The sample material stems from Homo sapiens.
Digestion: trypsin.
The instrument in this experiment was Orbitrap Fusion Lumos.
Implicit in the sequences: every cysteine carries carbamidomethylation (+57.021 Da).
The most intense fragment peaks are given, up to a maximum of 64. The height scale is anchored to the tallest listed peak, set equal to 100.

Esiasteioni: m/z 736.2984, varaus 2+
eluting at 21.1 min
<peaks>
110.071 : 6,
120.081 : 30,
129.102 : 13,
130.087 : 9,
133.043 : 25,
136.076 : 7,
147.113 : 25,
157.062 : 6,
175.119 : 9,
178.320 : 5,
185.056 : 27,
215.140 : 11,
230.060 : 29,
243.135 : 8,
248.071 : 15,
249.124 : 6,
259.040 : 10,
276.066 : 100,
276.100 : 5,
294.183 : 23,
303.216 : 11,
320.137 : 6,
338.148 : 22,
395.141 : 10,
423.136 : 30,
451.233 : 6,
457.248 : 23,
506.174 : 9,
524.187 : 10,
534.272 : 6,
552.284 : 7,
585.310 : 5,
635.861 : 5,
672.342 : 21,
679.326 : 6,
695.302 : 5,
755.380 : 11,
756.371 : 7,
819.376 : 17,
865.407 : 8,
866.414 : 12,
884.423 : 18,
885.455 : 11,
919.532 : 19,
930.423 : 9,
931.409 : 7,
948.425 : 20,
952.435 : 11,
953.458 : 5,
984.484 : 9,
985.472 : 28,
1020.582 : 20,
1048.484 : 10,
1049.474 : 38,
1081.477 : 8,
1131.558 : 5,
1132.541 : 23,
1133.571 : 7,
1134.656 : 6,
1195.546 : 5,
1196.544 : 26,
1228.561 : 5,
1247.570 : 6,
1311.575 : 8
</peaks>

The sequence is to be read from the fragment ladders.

The precursor, m/z 736.2984 with charge state 2+, has neutral mass 1470.582 Da.

From the C-terminus, the y series, with water plus one proton (19.018) as its origin:
y1 147.113: +128.095 = K
y2 294.183: +147.070 = F
y3 457.248: +163.065 = Y
y4 585.310: +128.062 = Q
y5 672.342: +87.032 = S
y6 819.376: +147.034 = M(+15.99)
y7 948.425: +129.049 = perhaps E
y8 1049.474: +101.049 = T
y9 1196.544: +147.070 = F
y10 1311.575: +115.031 = D
From: last y ion; to: whole peptide (MH+); difference: 160.01 = C(+57.02)

b ions: N-terminus first, starting mass one proton (1.007):
b2 276.066: +275.059 = tentatively C(+57.02) + D, order unknown
b3 423.136: +147.070 = F
b4 524.187: +101.051 = T

Partial sequence: CDFT<gap 129.049>M[Oxidation]SQYFK.

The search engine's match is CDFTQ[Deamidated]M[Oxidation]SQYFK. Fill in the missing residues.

129.049 Da is Q[Deamidated], whose residues add up to 129.043.
Its calculated mass is 1470.580 Da, and the precursor gives 1470.582.

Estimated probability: 99%
Fragment annotation: 120.081 imm. F | 129.102 y(1)-H2O | 130.087 y(1)-NH3 | 133.043 a(1) | 136.076 imm. Y | 147.113 y(1) | 248.071 a(2) | 249.124 FT internal | 276.066 b(2) | 294.183 y(2) | 395.141 a(3) | 423.136 b(3) | 457.248 y(3) | 506.174 b(4)-H2O | 524.187 b(4) | 585.310 y(4) | 672.342 y(5) | 755.380 y(6)-CH4SO | 819.376 y(6) | 884.423 y(7)-CH4SO | 930.423 y(7)-H2O | 931.409 y(7)-NH3 | 948.425 y(7) | 985.472 y(8)-CH4SO | 1049.474 y(8) | 1132.541 y(9)-CH4SO | 1196.544 y(9) | 1247.570 y(10)-CH4SO | 1311.575 y(10)